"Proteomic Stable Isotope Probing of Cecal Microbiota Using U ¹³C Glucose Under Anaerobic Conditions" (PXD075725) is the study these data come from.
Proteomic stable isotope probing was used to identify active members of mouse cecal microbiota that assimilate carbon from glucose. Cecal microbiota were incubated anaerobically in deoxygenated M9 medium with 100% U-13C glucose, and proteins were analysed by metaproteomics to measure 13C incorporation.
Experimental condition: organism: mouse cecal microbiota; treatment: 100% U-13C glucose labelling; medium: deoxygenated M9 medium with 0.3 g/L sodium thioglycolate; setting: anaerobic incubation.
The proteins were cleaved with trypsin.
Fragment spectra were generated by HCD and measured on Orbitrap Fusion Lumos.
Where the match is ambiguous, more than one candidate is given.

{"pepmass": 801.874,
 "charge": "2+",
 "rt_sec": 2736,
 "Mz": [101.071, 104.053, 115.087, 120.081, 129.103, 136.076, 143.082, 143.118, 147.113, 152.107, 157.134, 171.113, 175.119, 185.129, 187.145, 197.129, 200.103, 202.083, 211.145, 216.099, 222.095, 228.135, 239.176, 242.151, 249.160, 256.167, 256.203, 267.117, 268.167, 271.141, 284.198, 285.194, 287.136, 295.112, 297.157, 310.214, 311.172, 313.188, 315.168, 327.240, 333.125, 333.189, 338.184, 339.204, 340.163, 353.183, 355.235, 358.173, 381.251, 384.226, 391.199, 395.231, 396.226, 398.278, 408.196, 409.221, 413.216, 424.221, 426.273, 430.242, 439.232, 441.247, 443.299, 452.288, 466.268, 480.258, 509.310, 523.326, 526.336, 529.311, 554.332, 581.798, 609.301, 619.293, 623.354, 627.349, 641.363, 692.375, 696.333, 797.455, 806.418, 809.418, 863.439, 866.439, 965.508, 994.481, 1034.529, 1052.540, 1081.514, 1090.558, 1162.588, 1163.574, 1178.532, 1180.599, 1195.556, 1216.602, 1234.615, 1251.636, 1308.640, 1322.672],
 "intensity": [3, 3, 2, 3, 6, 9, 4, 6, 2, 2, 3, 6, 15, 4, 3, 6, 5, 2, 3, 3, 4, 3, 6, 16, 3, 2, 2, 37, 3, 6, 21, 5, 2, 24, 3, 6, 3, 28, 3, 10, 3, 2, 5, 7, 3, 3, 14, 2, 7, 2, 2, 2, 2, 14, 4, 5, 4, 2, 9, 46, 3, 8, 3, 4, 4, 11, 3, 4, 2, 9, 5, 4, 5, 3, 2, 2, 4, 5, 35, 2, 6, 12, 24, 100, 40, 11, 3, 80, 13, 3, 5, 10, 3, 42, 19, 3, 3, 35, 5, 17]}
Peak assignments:
- y1 +R, 175.119
- y3 +SA, 333.189
- y4 +P, 430.242
- y5 +V, 529.311
- y6 +Y, 692.375
- y7 +N, 806.418
- y8 +G, 863.439
- y9 +M, 994.481
- y10 +S, 1081.514
- y11 +N, 1195.556
- y12 +I, 1308.640
- b2 +MY, 295.112
- b3 +I, 408.196
- y4-NH3, 413.216
- y11-NH3, 1178.532
- a2, 267.117
- int. INS-H2O, 297.157
- int. INS, 315.168
- int. NSM, 333.125
- int. YIN, 391.199
- immonium M, 104.053
- immonium Y, 136.076
Interpretation: MYINSMGNYVPSAR
Probability: 0.99
Alternative assignments: n/a
Modifications: none
Elemental formula: C69H107N19O21S2
Theoretical neutral mass: 1601.7330 Da
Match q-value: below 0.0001
Measured neutral mass: 1601.733 Da